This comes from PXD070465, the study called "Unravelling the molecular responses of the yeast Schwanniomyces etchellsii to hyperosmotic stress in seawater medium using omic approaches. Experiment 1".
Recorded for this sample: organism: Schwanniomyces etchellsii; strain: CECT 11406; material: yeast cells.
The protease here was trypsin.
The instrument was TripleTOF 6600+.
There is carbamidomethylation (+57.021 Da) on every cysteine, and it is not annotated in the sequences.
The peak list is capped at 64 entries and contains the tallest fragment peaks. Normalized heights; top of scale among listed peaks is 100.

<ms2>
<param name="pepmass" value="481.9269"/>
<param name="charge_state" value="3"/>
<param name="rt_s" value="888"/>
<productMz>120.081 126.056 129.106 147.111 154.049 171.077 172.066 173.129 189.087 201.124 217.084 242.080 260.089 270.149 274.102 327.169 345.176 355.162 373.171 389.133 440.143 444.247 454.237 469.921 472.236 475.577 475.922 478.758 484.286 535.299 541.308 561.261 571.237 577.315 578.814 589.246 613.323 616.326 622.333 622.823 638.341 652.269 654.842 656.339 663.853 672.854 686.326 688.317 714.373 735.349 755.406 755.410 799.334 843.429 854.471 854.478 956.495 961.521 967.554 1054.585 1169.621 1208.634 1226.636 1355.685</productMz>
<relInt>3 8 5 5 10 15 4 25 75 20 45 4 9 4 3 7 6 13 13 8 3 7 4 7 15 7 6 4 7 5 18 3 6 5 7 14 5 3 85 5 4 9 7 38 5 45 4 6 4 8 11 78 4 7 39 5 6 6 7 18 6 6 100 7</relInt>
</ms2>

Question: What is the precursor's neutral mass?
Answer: It is 1442.759 Da, since (m/z − 1.00728) × 3 gives that value.

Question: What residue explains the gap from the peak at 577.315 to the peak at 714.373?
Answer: Gap of 137.058 observed, consistent with residue mass 137.059 for histidine (H).

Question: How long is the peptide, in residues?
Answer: Peptide length = 13 residues.

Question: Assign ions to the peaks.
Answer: 147.111 y1 +K, 577.315 y5, 714.373 y6 +H, 843.429 y7 +E, 956.495 y8 +L, 478.758 y8^2+, 535.299 y9^2+ +L, 578.814 y10^2+ +S, 622.333 y11^2+ +S, 672.854 y12^2+ +T, 201.124 b2 +VT, 1226.636 y11-NH3, 613.323 y11-H2O^2+, 663.853 y12-H2O^2+, 270.149 b3-H2O, 173.129 a2, 475.922 parent-H2O^3+

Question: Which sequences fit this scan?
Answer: VTSSLLEHTSIEK
P(correct): 99%
Further peaks fit a co-eluting peptide: SEGDSLVVDGHSIK/3 at m/z 481.58, with 217.084 b2, 274.102 b3, 389.133 b4, 484.286 y4, 541.308 y5, 589.246 b6, 656.339 y6, 688.317 b7, 755.406 y7, 854.471 y8, 967.554 y9, 1054.585 y10, 1169.621 y11, 1355.685 y13